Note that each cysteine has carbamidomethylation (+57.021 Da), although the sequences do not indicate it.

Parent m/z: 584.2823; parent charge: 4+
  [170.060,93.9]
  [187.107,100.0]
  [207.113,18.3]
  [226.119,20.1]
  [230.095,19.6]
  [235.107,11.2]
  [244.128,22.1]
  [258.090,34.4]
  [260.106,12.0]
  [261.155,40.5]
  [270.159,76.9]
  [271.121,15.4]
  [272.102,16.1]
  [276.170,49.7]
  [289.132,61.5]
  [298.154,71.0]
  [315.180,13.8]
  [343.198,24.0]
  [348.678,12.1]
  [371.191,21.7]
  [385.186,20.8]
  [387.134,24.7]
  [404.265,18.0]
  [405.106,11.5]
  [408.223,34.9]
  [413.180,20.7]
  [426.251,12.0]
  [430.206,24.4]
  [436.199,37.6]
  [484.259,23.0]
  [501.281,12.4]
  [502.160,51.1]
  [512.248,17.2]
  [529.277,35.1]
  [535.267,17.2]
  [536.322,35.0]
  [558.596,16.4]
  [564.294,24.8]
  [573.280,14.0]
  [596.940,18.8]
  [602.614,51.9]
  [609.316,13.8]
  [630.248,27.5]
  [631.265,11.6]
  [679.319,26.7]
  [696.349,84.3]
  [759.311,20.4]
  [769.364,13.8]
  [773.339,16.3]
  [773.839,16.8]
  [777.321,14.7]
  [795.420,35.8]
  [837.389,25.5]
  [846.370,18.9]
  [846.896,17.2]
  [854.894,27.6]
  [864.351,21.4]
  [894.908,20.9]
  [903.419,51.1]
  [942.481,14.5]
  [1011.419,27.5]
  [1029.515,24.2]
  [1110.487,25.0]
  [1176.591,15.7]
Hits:
#1 WKDVPCEDKFSFVCKFKN, high
Formula: C107H156N26O29S2
Theoretical neutral mass: 2333.0973 Da
Precursor mass error: +1.2 ppm
Share of listed intensity explained: 51%
Bond coverage: 12 of 17
Source protein: Lithostathine-1-alpha (REG1A, P05451)
Position in protein: 149-166
Taxon: Homo sapiens
Measured neutral mass: 2333.100 Da
Order not fixed by the main ion series: W1-K2, C6-K9, K17-N18
Interpreted peaks:
| m/z | ion |
|---|---|
| 244.128 | y2-NH3 |
| 261.155 | y2 |
| 298.154 | b2-NH3 |
| 315.180 | b2 |
| 343.198 | int(KDV) |
| 348.678 | y5(2+) |
| 387.134 | int(PCE) |
| 404.265 | int(KFK) |
| 405.106 | int(CED) |
| 408.223 | y3 |
| 413.180 | b3-NH3 |
| 430.206 | b3 |
| 436.199 | int(CKF) |
| 501.281 | a4 |
| 502.160 | int(PCED) |
| 512.248 | b4-NH3 |
| 529.277 | b4 |
| 535.267 | int(FVCK) |
| 536.322 | y4 |
| 564.294 | int(CKFK) |
| 602.614 | y14(3+) |
| 679.319 | y5-NH3 |
| 696.349 | y5 |
| 777.321 | int(PCEDKF) |
| 795.420 | y6 |
| 846.370 | y13-NH3(2+) |
| 854.894 | y13(2+) |
| 894.908 | y14-NH3(2+) |
| 903.419 | y14(2+) |
| 942.481 | y7 |
| 1029.515 | y8 |
| 1176.591 | y9 |

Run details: Organism(s): Homo sapiens. Experimental condition: material: urine; method: MStern blot, Q Exactive, 75 min gradient, DDA. The spectra were recorded with HCD fragmentation.